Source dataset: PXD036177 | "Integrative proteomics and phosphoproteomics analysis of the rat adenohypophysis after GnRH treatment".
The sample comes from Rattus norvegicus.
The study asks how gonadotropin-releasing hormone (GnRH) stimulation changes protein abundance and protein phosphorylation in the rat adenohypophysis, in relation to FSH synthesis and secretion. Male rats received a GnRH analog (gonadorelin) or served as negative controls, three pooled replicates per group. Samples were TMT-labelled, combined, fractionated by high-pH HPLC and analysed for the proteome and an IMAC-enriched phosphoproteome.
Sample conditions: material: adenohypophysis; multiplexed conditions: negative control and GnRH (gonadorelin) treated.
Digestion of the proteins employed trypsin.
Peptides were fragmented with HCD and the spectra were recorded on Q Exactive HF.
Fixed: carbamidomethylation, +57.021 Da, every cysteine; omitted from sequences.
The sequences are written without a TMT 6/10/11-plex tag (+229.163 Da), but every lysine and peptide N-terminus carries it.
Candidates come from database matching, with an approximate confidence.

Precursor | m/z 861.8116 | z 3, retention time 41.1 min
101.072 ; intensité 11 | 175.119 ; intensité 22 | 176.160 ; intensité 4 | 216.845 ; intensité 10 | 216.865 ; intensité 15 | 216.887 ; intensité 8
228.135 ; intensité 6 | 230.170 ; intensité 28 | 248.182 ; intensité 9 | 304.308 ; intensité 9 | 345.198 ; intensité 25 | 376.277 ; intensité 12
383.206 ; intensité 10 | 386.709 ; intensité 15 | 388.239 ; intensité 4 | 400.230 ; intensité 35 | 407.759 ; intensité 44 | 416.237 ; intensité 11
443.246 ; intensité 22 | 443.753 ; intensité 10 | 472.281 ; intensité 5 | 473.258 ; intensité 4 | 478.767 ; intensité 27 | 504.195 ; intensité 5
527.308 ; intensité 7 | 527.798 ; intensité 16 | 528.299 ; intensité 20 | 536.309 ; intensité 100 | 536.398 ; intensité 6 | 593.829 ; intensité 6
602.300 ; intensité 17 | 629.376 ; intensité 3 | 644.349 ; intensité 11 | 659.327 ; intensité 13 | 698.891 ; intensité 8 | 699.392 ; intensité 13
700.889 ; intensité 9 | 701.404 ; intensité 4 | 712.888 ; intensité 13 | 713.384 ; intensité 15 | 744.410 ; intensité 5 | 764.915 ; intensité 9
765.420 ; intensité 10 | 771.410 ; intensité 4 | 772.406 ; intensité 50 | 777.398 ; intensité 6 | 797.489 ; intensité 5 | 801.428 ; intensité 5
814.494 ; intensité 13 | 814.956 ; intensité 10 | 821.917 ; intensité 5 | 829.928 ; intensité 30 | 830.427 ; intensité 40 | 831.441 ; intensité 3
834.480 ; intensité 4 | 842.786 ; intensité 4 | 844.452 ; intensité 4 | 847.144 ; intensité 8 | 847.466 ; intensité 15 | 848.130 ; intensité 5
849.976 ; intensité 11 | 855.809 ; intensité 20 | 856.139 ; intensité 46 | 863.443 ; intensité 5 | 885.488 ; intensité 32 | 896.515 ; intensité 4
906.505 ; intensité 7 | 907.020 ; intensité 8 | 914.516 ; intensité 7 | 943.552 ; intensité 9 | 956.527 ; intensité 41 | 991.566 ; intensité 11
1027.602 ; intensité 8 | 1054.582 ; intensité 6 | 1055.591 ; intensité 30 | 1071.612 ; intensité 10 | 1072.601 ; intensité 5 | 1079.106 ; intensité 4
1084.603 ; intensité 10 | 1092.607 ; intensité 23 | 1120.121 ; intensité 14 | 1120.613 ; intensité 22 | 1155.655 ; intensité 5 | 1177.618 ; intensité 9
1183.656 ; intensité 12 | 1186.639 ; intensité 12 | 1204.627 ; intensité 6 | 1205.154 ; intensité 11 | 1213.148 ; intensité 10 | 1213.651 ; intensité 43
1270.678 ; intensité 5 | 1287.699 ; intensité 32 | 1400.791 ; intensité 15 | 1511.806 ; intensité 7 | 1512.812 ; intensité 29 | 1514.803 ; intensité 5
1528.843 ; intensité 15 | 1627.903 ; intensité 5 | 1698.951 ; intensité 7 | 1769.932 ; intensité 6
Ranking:
#1 DAGEGLLAVQITDQEGKPQR - 0.99
Modifications: only the fixed ones; Molecular formula: C105[13C]8H189N29[15N]2O37; Intensity explained: 65%; Bonds covered: 17 of 19; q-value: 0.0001; From protein: Filamin B (Flnb, A0A0G2JXT8); Location: 1546-1565; Observed mass: 2582.413 Da; Residues whose order the peaks leave open: G16-K17, P18-Q19
Peak labels: {"536.309": "y7^2+", "772.406": "b6", "856.139": "p-NH3^3+", "407.759": "y5^2+", "956.527": "b8", "400.230": "y3", "885.488": "b7", "1287.699": "y9", "1055.591": "b9", "1512.812": "b13", "230.170": "whole tag", "345.198": "b1", "1092.607": "b17^2+", "175.119": "y1", "855.809": "p-H2O^3+", "528.299": "y7-NH3^2+ M+1", "602.300": "b4", "527.798": "y7-NH3^2+", "1528.843": "y11", "1400.791": "y10", "1120.121": "y19^2+", "659.327": "b5", "1183.656": "b10", "1186.639": "y8", "101.072": "Q immonium", "644.349": "y9^2+", "991.566": "y16^2+", "1205.154": "b19^2+", "849.976": "y13^2+", "416.237": "b2", "765.420": "y11^2+ M+1", "1071.612": "y7", "383.206": "y3-NH3", "1084.603": "y18^2+", "700.889": "y10^2+", "943.552": "y6", "764.915": "y11^2+", "1027.602": "a9", "1698.951": "y13", "527.308": "y7-H2O^2+", "1511.806": "y11-NH3", "906.505": "y14^2+", "1769.932": "b15", "228.135": "int(VQ)", "593.829": "y8^2+", "1054.582": "y7-NH3", "1270.678": "y9-NH3", "797.489": "y5-NH3", "1155.655": "a10", "1627.903": "y12", "744.410": "a6", "472.281": "y6^2+", "473.258": "b3", "388.239": "a2"}